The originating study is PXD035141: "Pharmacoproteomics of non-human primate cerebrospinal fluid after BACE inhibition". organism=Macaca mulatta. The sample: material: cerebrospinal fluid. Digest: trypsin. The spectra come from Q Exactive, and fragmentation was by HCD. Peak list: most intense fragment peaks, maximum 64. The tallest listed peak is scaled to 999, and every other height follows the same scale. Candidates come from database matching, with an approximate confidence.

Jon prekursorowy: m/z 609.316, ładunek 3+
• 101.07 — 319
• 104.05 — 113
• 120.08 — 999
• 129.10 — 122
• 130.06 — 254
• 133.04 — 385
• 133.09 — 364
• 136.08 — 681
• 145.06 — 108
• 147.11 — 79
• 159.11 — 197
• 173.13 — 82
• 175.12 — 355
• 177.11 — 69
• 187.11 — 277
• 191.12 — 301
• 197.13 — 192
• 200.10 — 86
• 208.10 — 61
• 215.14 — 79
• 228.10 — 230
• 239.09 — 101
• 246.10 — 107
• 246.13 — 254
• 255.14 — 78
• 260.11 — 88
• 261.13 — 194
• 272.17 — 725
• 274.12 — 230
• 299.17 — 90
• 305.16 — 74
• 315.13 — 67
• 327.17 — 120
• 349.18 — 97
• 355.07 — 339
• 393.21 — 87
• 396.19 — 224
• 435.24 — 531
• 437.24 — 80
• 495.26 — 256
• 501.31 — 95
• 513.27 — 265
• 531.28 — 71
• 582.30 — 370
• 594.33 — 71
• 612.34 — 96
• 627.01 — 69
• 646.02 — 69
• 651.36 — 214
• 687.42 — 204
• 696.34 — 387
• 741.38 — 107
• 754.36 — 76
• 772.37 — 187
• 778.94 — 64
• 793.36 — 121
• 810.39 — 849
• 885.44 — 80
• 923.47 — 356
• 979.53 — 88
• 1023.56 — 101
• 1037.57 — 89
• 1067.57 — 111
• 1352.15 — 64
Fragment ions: 175.12 is y1; 272.17 is y2; 435.24 is y3; 582.30 is y4; 696.34 is y5; 810.39 is y6; 923.47 is y7; 741.38 is y12 2+; 145.06 is b2; 246.10 is b3; 531.28 is b6; 255.14 is y2-NH3; 793.36 is y6-NH3; 228.10 is b3-H2O; 327.17 is b4-H2O; 513.27 is b6-H2O; 612.34 is b7-H2O; 772.37 is b8-H2O; 159.11 is int VS-CO; 187.11 is int VS; 246.13 is int C[+57.0215]L-CO; 260.11 is int VC[+57.0215]; 274.12 is int C[+57.0215]L; 120.08 is F immonium; 133.04 is C(cam) immonium; 136.08 is Y immonium
Proposed peptide: SGTVSVVC[+57.0215]LLNNFYPR
Confidence in the match: very strong, 99%
Modifications: carbamidomethylation on C8
Monoisotopic mass: 1824.9193 Da
Explained intensity: 61%